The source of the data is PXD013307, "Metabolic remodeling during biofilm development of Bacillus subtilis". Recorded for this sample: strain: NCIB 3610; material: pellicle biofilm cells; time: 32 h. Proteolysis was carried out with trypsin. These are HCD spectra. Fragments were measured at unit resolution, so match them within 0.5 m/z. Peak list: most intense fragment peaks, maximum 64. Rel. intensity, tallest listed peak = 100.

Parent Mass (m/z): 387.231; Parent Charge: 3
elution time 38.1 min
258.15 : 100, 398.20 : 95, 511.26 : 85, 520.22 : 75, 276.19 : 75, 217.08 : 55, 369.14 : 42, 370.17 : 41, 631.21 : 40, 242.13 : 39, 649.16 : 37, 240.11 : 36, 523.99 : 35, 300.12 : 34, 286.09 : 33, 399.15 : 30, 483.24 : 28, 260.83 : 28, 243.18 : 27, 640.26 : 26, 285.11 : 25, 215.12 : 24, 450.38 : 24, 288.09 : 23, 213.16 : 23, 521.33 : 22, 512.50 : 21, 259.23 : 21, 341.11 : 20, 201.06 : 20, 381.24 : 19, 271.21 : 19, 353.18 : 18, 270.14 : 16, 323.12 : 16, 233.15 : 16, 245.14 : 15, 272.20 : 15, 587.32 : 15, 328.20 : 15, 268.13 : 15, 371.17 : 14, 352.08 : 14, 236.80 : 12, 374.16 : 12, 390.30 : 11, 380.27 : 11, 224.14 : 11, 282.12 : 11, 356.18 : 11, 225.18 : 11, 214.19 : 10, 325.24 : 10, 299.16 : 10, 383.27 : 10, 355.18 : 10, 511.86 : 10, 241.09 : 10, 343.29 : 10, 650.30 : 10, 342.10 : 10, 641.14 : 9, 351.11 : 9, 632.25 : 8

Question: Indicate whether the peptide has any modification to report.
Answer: None to report.

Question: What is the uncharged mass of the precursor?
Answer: 1158.671 Da, from (m/z − 1.00728) × 3.

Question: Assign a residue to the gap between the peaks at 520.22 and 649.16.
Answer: The two peaks differ by 128.94; this matches glutamate (E), residue mass 129.04.

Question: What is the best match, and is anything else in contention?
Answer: KLVGLEMIEK
P(correct): 0.98

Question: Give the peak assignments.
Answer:
  224.14 b2-H2O
  242.13 b2
  276.19 y2
  325.24 y5++
  341.11 b3
  398.20 b4
  399.15 b4 isotope
  511.26 b5
  520.22 y4
  521.33 y4 isotope
  640.26 b6
  641.14 b6 isotope
  649.16 y5
  650.30 y5 isotope

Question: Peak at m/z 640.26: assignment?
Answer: The peak at m/z 640.26 comes from b6, that is, the first 6 residues (KLVGLE), charge 1+.

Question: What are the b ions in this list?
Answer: b2, b3, b4, b5 and b6.